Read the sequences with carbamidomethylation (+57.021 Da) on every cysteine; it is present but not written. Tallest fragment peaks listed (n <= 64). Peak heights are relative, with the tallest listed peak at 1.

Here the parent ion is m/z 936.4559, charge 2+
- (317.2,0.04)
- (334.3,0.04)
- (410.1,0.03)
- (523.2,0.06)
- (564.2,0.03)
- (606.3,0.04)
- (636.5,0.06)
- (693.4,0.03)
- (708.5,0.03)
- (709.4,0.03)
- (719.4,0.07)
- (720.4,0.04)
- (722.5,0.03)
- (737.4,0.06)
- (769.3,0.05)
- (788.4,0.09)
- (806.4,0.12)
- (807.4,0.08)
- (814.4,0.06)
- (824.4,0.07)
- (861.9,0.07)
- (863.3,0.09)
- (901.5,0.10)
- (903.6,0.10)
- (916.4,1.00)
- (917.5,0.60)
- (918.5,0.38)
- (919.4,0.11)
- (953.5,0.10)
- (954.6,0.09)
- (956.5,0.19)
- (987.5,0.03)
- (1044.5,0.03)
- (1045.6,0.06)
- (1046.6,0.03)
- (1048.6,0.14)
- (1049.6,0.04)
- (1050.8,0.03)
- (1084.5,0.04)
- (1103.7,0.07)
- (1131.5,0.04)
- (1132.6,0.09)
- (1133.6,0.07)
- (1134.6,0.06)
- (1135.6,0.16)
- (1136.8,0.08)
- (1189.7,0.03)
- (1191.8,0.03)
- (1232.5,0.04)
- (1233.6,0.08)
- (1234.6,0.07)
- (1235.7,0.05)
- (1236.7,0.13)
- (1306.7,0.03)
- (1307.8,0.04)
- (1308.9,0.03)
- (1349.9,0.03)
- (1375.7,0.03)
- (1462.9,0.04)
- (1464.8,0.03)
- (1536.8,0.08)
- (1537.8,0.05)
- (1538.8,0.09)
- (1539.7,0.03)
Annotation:
y8: 916.4
y8 isotope: 917.5
b8: 956.5
y10: 1135.6
y9: 1048.6
y11: 1236.7
b7-H2O: 806.4
b15++: 863.3
b10-H2O: 1132.6
b14: 1538.8
b6-H2O: 719.4
b7: 824.4
y14++: 814.4
b4: 523.2
b6: 737.4
b6-H2O isotope: 720.4
y9 isotope: 1049.6
y2: 334.3
y13: 1464.8
a6: 709.4
b14 isotope: 1539.7
b11-H2O: 1189.7
y4: 564.2
y6: 722.5
Proposed peptide: IMYDLTSK(+4.03)PPGTTEWE [99%]
Explained intensity: 57%
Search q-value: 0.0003
Organism: Homo sapiens
Residues the ladder does not order: I1-M2, G11-T12, T13-E14

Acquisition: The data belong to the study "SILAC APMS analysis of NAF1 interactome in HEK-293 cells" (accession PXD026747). Taxonomy: Homo sapiens. Sample details: strain: Flp-In T-REx 293; material: cells; time: 3 h induction. Protein cleavage by trypsin. These spectra were measured on LTQ Orbitrap Elite. Fragment masses are of low resolution, good to about 0.5 m/z.